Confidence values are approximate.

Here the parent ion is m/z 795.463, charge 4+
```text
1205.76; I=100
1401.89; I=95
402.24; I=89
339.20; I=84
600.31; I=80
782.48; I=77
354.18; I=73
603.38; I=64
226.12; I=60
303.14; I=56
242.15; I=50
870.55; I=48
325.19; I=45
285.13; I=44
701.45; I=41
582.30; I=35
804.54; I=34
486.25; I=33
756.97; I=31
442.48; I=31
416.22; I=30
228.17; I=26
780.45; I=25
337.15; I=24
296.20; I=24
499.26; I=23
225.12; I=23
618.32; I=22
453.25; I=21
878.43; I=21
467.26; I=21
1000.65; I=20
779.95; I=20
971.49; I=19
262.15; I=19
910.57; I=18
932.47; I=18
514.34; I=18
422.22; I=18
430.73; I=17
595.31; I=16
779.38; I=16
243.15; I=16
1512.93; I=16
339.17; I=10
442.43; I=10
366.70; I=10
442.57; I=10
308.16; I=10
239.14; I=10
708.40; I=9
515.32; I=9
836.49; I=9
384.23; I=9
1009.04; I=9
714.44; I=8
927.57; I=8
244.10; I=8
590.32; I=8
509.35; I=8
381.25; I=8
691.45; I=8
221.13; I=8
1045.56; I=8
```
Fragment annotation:
402.24 → y4
515.32 → y5 +L
782.48 → y8 +PAV
910.57 → y9 +K
1205.76 → y12 +PVV
603.38 → y12^2
1401.89 → y14 +PV
701.45 → y14^2
870.55 → y17^2 +PLQ
927.57 → y18^2 +N
303.14 → b2 +[+42.0106]-IM[+15.9949]
416.22 → b3 +L
618.32 → b5 +TT
971.49 → b8 +PQQ
384.23 → y4-H2O
1512.93 → y15-NH3
756.97 → y15-NH3^2
239.14 → b2-CH4SO
285.13 → b2-H2O
499.26 → b4-H2O
600.31 → b5-H2O
590.32 → a5
226.12 → int. PQ
228.17 → int. VK
242.15 → int. QI
296.20 → int. VPV
325.19 → int. LNP
339.20 → int. PLQ
354.18 → int. PQQ
381.25 → int. PAVL
453.25 → int. QLNP
467.26 → int. PQQI
708.40 → int. PQQIQL
Shortlist:
1. [+42.0106]-IM[+15.9949]LTTPQQIQLNPLQPVPVVKPAVLPGTK 0.40
Measured neutral mass: 3177.823 Da

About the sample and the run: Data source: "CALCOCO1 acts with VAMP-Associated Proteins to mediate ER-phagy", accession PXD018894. The material is from Homo sapiens. Sample conditions: strain: Flp-In T-REx HEK293; material: cell lysate; genotype: stable expression of EGFP-CALCOCO1; treatment: bait: EGFP-CALCOCO1; extract: GFP immunoprecipitate. Cleaved with trypsin. Acquisition details: instrument Q Exactive, fragmentation HCD.